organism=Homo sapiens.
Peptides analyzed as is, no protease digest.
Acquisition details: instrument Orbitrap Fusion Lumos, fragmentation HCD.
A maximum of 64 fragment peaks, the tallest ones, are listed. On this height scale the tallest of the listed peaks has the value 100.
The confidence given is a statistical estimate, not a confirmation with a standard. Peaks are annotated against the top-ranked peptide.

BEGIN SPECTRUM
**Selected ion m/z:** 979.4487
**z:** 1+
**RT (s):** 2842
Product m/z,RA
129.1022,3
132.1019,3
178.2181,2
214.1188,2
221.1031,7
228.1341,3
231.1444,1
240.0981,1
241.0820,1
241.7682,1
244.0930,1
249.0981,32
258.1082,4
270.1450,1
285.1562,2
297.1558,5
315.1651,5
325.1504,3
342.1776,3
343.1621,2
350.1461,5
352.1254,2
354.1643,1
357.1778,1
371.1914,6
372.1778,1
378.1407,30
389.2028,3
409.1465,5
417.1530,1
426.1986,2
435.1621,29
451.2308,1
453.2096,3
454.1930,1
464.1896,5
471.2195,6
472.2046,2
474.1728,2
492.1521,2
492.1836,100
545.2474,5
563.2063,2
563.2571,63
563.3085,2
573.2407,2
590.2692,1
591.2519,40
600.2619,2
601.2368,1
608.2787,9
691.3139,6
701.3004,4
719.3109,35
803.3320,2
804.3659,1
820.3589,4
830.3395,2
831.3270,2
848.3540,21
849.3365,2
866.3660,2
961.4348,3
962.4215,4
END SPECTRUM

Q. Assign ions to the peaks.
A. [(132.10, "y1 +L"), (389.20, "y3 +QE"), (249.10, "b2 +[Gln->pyro-Glu]-QH"), (378.14, "b3 +E"), (435.16, "b4 +G"), (492.18, "b5 +G"), (591.25, "b6 +V"), (719.31, "b7 +Q"), (848.35, "b8 +E"), (371.19, "y3-H2O"), (417.15, "b4-H2O"), (474.17, "b5-H2O"), (573.24, "b6-H2O"), (701.30, "b7-H2O"), (830.34, "b8-H2O"), (831.33, "b8-NH3"), (221.10, "a2"), (350.15, "a3"), (464.19, "a5"), (563.26, "a6"), (691.31, "a7"), (820.36, "a8"), (961.43, "prec-H2O"), (962.42, "prec-NH3"), (214.12, "int. GGV"), (228.13, "int. VQ"), (240.10, "int. QE-H2O"), (244.09, "int. EGG"), (258.11, "int. QE"), (285.16, "int. GVQ"), (342.18, "int. GGVQ"), (343.16, "int. EGGV"), (357.18, "int. VQE")]

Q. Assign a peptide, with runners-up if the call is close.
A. [Gln->pyro-Glu]-QHEGGVQEL - 0.99

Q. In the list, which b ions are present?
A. b2, b3, b4, b5, b6, b7 and b8.